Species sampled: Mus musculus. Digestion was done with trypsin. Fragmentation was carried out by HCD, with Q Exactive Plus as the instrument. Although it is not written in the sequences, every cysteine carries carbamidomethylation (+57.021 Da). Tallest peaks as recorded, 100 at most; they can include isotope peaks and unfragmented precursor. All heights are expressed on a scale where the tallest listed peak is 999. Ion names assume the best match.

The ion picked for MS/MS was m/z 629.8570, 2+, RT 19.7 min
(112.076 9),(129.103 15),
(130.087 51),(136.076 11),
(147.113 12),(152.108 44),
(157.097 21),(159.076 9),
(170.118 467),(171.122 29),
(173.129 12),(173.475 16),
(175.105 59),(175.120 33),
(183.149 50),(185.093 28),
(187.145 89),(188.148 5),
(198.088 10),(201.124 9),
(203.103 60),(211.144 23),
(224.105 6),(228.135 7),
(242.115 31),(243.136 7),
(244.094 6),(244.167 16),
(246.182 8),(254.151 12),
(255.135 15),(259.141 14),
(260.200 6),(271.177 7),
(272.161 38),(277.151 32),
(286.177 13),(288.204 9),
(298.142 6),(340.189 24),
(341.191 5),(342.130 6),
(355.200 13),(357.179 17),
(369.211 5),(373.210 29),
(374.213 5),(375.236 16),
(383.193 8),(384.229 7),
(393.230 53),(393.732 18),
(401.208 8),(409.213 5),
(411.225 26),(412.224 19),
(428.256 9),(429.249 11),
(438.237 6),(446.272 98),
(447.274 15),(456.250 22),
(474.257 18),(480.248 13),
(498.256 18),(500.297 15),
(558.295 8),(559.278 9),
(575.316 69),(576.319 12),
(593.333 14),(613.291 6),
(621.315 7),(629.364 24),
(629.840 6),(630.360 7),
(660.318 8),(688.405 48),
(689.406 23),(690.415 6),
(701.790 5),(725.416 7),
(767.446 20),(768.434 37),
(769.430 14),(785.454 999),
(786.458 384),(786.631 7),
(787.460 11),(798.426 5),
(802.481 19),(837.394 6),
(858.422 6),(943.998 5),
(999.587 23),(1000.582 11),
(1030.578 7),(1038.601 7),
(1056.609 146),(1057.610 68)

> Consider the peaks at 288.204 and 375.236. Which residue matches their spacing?
A residue mass of 87.032, that of serine (S), matches the observed gap of 87.032.

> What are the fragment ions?
175.12 is y1 +R; 288.20 is y2 +I; 375.24 is y3 +S; 446.27 is y4 +A; 575.32 is y5 +E; 688.41 is y6 +I; 785.45 is y7 +P; 393.23 is y7(2+); 999.59 is y8 +K[hydroxyisobutyryl]; 500.30 is y8(2+); 1056.61 is y9 +G; 203.10 is b2 +TT; 474.26 is b4 +GK[hydroxyisobutyryl]; 271.18 is y2-NH3; 429.25 is y4-NH3; 558.30 is y5-NH3; 767.45 is y7-H2O; 768.43 is y7-NH3; 384.23 is y7-H2O(2+); 1038.60 is y9-H2O; 185.09 is b2-H2O; 242.12 is b3-H2O; 456.25 is b4-H2O; 277.15 is b5-H2O(2+); 175.11 is a2; 159.08 is internal TG; 173.13 is internal SI-CO; 183.15 is internal PI-CO; 201.12 is internal SI; 211.14 is internal PI; 243.14 is internal IE; 244.17 is internal GK[hydroxyisobutyryl]-CO; 272.16 is internal GK[hydroxyisobutyryl]; 340.19 is internal PIE; 355.20 is internal TGK[hydroxyisobutyryl]-H2O; 369.21 is internal GK[hydroxyisobutyryl]P; 373.21 is internal TGK[hydroxyisobutyryl]; 411.23 is internal PIEA; 498.26 is internal PIEAS; 341.19 is internal PIE M+1; 374.21 is internal TGK[hydroxyisobutyryl] M+1; 393.73 is y7(2+) M+1; 447.27 is y4 M+1; 576.32 is y5 M+1; 689.41 is y6 M+1; 690.42 is y6 M+2; 786.46 is y7 M+1; 787.46 is y7 M+2; 1000.58 is y8 M+1; 1057.61 is y9 M+1

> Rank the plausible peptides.
TTGK[hydroxyisobutyryl]PIEASIR 90%

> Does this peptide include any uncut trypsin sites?
The peptide contains none.